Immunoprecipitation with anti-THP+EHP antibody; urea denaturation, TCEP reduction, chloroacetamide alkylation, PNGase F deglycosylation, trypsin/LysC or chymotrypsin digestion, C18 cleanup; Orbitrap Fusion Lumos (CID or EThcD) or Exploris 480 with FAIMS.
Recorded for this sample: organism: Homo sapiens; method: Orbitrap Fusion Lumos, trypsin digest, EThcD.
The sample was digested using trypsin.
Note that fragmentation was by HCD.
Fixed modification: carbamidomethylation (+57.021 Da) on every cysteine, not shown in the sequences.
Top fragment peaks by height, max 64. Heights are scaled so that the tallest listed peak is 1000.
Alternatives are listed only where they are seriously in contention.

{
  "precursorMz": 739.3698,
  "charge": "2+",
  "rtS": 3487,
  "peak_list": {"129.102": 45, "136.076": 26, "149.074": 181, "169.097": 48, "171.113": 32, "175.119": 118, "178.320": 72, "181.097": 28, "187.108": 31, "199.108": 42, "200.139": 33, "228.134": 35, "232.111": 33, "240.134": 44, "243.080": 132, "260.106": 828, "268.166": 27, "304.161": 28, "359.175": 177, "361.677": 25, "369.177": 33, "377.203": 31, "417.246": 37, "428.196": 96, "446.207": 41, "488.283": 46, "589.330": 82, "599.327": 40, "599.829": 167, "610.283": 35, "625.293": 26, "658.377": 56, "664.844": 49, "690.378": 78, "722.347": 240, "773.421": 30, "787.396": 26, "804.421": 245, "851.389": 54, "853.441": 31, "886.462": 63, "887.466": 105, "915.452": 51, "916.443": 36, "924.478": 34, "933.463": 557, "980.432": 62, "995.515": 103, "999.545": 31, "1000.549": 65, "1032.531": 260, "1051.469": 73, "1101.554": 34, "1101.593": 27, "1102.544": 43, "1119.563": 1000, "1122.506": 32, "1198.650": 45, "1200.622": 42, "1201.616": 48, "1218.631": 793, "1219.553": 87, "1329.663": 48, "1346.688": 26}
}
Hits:
* MQVSVENTTALER	50%
* MQVSVENTTAIER	50%
Neutral mass: 1476.725 Da
Matched peaks (best match):
  169.097 internal-VS-H2O
  175.119 y1
  187.108 internal-VS
  200.139 internal-QV-CO
  228.134 internal-QV
  232.111 a2
  243.080 b2-NH3
  260.106 b2
  304.161 y2
  359.175 b3
  417.246 y3
  428.196 b4-H2O
  446.207 b4
  488.283 y4
  589.330 y5
  664.844 y12-H2O++
  690.378 y6
  787.396 y7-NH3
  804.421 y7
  915.452 y8-H2O
  916.443 y8-NH3
  933.463 y8
  1032.531 y9
  1101.554 y10-H2O
  1102.544 y10-NH3
  1119.563 y10
  1200.622 y11-H2O
  1201.616 y11-NH3
  1218.631 y11
  1329.663 y12-NH3
  1346.688 y12